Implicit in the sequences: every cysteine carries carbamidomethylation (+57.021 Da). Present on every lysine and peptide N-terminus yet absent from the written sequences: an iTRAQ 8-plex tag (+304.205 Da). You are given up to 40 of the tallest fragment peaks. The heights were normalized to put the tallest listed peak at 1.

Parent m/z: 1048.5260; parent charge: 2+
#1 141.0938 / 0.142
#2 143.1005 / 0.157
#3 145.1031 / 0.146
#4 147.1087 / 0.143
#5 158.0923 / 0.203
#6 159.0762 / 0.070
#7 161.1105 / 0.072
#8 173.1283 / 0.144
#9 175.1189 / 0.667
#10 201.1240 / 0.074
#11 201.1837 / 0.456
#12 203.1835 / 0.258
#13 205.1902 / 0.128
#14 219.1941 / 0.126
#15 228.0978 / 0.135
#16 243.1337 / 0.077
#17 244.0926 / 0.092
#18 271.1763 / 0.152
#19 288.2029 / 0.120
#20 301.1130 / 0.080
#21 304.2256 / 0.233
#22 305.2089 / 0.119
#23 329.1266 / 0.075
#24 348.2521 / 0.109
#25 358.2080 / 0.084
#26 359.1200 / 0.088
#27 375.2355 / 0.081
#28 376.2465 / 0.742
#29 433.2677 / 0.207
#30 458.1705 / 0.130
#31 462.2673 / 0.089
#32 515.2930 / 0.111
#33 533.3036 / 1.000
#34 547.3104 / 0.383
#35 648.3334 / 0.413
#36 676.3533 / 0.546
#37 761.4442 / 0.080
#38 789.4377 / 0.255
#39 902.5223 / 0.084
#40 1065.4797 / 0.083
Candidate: AGNELLESSAGDDASSLR (prob. 99%)
Modified residues: only the fixed ones
Elemental formula: C78[13C]7H142N25[15N]O35
Precursor error: +1.8 ppm
Matched intensity: 74%
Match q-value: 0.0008
Neutral mass: 2095.037 Da
Order taken from the database: S8-D12
Interpreted peaks:
#1 141.0938 / 0.142 unassigned
#2 143.1005 / 0.157 unassigned
#3 145.1031 / 0.146 unassigned
#4 147.1087 / 0.143 unassigned
#5 158.0923 / 0.203 y_1-NH3
#6 159.0762 / 0.070 SA internal
#7 161.1105 / 0.072 unassigned
#8 173.1283 / 0.144 SL-CO internal
#9 175.1189 / 0.667 y_1
#10 201.1240 / 0.074 SL internal
#11 201.1837 / 0.456 unassigned
#12 203.1835 / 0.258 unassigned
#13 205.1902 / 0.128 unassigned
#14 219.1941 / 0.126 unassigned
#15 228.0978 / 0.135 unassigned
#16 243.1337 / 0.077 EL internal
#17 244.0926 / 0.092 NE internal
#18 271.1763 / 0.152 y_2-NH3
#19 288.2029 / 0.120 y_2
#20 301.1130 / 0.080 GNE internal
#21 304.2256 / 0.233 unassigned
#22 305.2089 / 0.119 intact tag
#23 329.1266 / 0.075 unassigned
#24 348.2521 / 0.109 a_1
#25 358.2080 / 0.084 y_3-NH3
#26 359.1200 / 0.088 AGDD internal
#27 375.2355 / 0.081 y_3
#28 376.2465 / 0.742 b_1
#29 433.2677 / 0.207 b_2
#30 458.1705 / 0.130 unassigned
#31 462.2673 / 0.089 y_4
#32 515.2930 / 0.111 y_5-H2O
#33 533.3036 / 1.000 y_5
#34 547.3104 / 0.383 b_3
#35 648.3334 / 0.413 y_6
#36 676.3533 / 0.546 b_4
#37 761.4442 / 0.080 a_5
#38 789.4377 / 0.255 b_5
#39 902.5223 / 0.084 b_6
#40 1065.4797 / 0.083 y_11

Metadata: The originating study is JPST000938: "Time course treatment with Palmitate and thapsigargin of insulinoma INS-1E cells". Sample origin: Rattus rattus. Recorded for this sample: material: INS-1E insulinoma cells; strain: INS-1E. Digestion of the proteins employed trypsin. Spectra were acquired by HCD fragmentation; the instrument was LTQ Orbitrap Velos.